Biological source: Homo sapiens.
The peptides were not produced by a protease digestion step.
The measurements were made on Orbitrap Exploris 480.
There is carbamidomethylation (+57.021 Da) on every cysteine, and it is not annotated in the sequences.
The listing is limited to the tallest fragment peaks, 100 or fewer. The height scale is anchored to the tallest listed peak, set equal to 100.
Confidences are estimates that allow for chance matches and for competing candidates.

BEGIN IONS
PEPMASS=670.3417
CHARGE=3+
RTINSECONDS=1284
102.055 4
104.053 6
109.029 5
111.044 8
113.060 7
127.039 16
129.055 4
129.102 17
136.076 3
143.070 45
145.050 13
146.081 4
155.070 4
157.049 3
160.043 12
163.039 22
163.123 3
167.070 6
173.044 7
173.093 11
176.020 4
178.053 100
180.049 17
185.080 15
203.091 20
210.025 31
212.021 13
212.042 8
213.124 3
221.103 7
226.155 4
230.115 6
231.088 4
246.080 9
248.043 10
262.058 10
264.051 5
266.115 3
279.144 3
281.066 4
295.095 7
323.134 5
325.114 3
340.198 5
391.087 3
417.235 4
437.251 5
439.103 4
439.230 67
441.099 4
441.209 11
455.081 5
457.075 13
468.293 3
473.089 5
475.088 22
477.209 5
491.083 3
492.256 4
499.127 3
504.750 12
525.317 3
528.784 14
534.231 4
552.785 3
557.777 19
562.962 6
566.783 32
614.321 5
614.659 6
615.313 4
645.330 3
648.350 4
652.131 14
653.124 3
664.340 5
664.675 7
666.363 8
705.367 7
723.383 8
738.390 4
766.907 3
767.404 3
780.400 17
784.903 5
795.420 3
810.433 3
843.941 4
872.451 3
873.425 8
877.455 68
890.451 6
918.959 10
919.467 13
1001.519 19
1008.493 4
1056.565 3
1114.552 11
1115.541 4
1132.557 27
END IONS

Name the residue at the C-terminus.
Glycine [G].

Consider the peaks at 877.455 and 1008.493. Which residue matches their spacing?
That is a gap of 131.038, so it matches methionine (M) (residue mass 131.040).

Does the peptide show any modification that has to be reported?
Yes. What should be reported: cyclisation to pyroglutamate on the N-terminus.

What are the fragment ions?
104.053 (immonium M), 173.093 (y2), 230.115 (y3), 266.115 (b3), 323.134 (b4), 340.198 (int(GGPK)), 437.251 (int(PGGPK)), 439.230 (y11^2), 441.209 (y6), 468.293 (int(PKGGK)), 477.209 (b6), 492.256 (b12-H2O^2), 504.750 (y12^2), 534.231 (b7), 557.777 (b13-H2O^2), 566.783 (b13^2), 614.321 (y22^3), 614.659 (y22^3+i), 615.313 (b14^2), 664.340 (prec-H2O^3), 664.675 (prec-H2O^3+i), 666.363 (y8), 723.383 (y9), 738.390 (y17^2), 766.907 (y18^2), 767.404 (y18^2+i), 780.400 (y10), 784.903 (b18^2), 795.420 (y19^2), 843.941 (y20^2), 872.451 (y21^2), 873.425 (b11), 877.455 (y11), 890.451 (b21^2), 918.959 (b22^2), 919.467 (b22^2+i), 1001.519 (b12), 1008.493 (y12), 1114.552 (b13-H2O), 1115.541 (b13-NH3), 1132.557 (b13)

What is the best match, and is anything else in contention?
{"[Gln->pyro-Glu]-QGPGPGGPKGGKMPGGPKPGGGPG": "99%"}